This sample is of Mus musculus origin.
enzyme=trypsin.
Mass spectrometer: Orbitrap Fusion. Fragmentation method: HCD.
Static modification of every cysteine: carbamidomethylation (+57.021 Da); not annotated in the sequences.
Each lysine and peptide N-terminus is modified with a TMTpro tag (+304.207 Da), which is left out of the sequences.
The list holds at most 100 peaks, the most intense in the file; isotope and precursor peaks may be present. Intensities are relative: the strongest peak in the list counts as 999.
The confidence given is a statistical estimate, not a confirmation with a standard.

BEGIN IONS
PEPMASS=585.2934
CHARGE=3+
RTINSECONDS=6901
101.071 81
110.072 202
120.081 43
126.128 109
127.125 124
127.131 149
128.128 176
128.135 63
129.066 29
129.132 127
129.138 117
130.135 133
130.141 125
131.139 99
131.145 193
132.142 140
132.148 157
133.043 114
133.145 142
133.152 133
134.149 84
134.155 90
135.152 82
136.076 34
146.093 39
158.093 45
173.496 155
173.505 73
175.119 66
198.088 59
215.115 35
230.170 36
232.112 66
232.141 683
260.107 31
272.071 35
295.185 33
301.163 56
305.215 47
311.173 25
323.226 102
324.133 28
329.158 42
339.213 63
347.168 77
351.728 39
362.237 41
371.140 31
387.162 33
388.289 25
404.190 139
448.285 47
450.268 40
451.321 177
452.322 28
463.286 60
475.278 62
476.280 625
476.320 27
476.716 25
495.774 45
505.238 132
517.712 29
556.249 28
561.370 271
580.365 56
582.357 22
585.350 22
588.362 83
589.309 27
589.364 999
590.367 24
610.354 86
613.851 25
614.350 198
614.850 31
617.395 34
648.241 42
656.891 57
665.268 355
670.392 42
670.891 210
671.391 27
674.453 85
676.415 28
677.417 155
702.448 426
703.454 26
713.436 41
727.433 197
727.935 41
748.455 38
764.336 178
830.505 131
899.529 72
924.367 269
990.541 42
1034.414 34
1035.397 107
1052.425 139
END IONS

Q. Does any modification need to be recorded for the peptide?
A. Yes. Modification(s): deamidation on N11.

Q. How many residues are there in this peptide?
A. It has 13 residues.

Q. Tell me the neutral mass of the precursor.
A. That works out to 1752.858 Da: (m/z − 1.00728) × 3.

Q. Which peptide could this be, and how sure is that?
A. GNLLQCVCTGN(+0.98)GR
Assignment confidence: confident
Close rivals: none close

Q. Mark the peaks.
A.
101.071 → Imm-Q
126.128 → reporter ion
127.125 → reporter ion
127.131 → reporter ion
128.128 → reporter ion
128.135 → reporter ion
129.132 → reporter ion
129.138 → reporter ion
130.135 → reporter ion
130.141 → reporter ion
131.139 → reporter ion
131.145 → reporter ion
132.142 → reporter ion
132.148 → reporter ion
133.043 → Imm-C(cam)
133.145 → reporter ion
133.152 → reporter ion
134.149 → reporter ion
134.155 → reporter ion
135.152 → reporter ion
158.093 → y(1)-NH3
175.119 → y(1)
215.115 → y(2)-NH3
232.112 → int CV-CO
232.141 → y(2)
260.107 → int CV
305.215 → cleaved tag
324.133 → y(6)-H2O++
329.158 → y(3)-H2O
347.168 → y(3)
362.237 → b(1)
387.162 → y(4)-NH3
404.190 → y(4)
448.285 → a(2)
476.280 → b(2)
505.238 → y(5)
517.712 → y(9)-H2O++
561.370 → a(3)
589.364 → b(3)
590.367 → b(3) iso1
648.241 → y(6)-NH3
665.268 → y(6)
674.453 → a(4)
702.448 → b(4)
703.454 → b(4) iso1
764.336 → y(7)
830.505 → b(5)
924.367 → y(8)
990.541 → b(6)
1034.414 → y(9)-H2O
1035.397 → y(9)-NH3
1052.425 → y(9)

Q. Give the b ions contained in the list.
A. b1, b2, b3, b4, b5 and b6.

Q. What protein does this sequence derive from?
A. Fibronectin (Fn1, P11276), residues 254 to 266.

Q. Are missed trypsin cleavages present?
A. Zero missed sites.

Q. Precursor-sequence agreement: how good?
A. That is an error of +0.7 ppm, since the calculated m/z is 585.2930.